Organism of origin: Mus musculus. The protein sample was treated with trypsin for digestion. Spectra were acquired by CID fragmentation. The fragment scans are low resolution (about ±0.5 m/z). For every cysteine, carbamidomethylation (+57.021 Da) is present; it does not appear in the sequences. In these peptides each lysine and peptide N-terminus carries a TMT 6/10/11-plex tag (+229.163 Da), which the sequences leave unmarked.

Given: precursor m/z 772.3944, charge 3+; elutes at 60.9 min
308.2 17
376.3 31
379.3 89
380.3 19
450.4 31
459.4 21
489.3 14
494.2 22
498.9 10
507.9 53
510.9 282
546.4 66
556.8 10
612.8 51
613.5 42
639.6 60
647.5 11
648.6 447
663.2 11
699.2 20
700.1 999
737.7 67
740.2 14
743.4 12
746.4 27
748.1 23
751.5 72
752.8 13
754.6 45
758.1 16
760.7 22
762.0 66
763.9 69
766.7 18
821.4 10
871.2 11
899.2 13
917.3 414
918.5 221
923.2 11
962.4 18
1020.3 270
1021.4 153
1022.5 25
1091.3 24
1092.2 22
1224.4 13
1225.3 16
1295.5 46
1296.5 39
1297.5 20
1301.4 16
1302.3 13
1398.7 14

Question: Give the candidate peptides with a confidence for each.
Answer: {"YTPPTQPPIAPPYQEACR": "almost certain"}

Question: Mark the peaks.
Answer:
y8: 1020.3
y8++: 510.9
y9: 1091.3
y9++: 546.4
y12++: 700.1
y13++: 763.9
b2: 494.2
b6: 917.3
b9++: 612.8
b10: 1295.5
b10++: 648.6
b6 isotope: 918.5
y8 isotope: 1021.4
b10 isotope: 1296.5